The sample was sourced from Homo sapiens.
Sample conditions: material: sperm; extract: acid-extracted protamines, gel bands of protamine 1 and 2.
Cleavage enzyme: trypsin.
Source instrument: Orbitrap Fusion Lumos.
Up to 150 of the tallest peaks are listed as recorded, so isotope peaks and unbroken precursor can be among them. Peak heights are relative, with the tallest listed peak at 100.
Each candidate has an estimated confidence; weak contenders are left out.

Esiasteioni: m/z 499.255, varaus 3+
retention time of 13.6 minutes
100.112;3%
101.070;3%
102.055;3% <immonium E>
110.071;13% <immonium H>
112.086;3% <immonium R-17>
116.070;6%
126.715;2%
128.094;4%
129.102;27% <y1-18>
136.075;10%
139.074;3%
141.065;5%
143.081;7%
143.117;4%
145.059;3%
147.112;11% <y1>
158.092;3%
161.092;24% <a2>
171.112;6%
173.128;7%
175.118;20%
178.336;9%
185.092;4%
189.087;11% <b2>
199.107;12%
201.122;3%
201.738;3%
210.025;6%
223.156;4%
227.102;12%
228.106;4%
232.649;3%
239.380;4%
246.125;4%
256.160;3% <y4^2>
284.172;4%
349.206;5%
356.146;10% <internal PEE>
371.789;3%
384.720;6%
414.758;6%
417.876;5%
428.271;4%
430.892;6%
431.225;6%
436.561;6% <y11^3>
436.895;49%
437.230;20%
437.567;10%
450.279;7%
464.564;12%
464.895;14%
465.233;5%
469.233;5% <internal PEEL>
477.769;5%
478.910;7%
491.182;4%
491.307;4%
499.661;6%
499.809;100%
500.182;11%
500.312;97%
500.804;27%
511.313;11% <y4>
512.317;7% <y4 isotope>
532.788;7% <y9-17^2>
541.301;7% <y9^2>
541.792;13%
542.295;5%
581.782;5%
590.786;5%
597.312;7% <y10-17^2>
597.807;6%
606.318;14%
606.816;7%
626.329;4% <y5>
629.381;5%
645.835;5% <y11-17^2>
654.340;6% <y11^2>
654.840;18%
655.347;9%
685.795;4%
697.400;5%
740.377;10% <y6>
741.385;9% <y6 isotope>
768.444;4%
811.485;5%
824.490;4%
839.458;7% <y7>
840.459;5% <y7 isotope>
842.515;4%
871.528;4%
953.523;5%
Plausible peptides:
1. TSPEELVNDHARK | 0.99
Modified residues: none; Molecular formula: C62H102N20O23; Intensity explained: 22%; Backbone bonds with an ion: 7 of 12; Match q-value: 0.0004; Source protein: Sperm protein associated with the nucleus on the X chromosome D (SPANXD, Q9BXN6); Location: 62-74; Precursor neutral mass: 1494.743 Da; Residues whose order the peaks leave open: T1-S2, P3-E4, E5-L6, H10-R12